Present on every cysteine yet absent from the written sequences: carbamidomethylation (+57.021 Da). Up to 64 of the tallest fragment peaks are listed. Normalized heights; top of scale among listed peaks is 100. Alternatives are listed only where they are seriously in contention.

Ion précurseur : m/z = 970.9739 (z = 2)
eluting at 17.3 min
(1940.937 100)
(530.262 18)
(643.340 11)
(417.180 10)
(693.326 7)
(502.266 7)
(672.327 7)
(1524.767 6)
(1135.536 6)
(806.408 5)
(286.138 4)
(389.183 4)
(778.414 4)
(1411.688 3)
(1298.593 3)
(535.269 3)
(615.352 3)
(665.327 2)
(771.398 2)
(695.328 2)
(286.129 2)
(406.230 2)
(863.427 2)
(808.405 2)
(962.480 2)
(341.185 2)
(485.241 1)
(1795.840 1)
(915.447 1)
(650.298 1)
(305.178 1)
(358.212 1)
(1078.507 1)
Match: IGDMILYGGSYVHETASK (0.99)
Modified residues: none | Molecular formula: C86H133N21O28S | Monoisotopic mass: 1939.9350 Da | Precursor error: -0.9 ppm | Bond coverage: 11 of 17 | Taxon: Akkermansia muciniphila | Neutral mass: 1939.933 Da | Order not shown by the fragments: I1-D3, G9-Y11, A16-K18
Peak annotations:
(1940.937 100) "p"
(530.262 18) "b5"
(643.340 11) "b6"
(417.180 10) "b4"
(693.326 7) "none"
(502.266 7) "a5"
(672.327 7) "y6"
(1524.767 6) "y14"
(1135.536 6) "y11"
(806.408 5) "b7"
(286.138 4) "b3"
(389.183 4) "a4"
(778.414 4) "a7"
(1411.688 3) "y13"
(1298.593 3) "y12"
(535.269 3) "y5"
(615.352 3) "a6"
(665.327 2) "none"
(771.398 2) "y7"
(695.328 2) "none"
(286.129 2) "none"
(406.230 2) "y4"
(863.427 2) "b8"
(808.405 2) "none"
(962.480 2) "none"
(341.185 2) "none"
(485.241 1) "none"
(1795.840 1) "none"
(915.447 1) "none"
(650.298 1) "none"
(305.178 1) "y3"
(358.212 1) "MIL internal"
(1078.507 1) "y10"

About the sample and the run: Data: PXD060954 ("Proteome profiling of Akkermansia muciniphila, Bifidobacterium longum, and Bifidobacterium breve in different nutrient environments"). The biological source of the sample is Akkermansia muciniphila ATCC BAA-835. Sample conditions: strain: ATCC BAA-835; treatment: monoculture; medium: BHI base medium; material: cell pellet; time: 24 h. Proteins were subjected to digestion with trypsin. The experiment used timsTOF Pro as its mass spectrometer.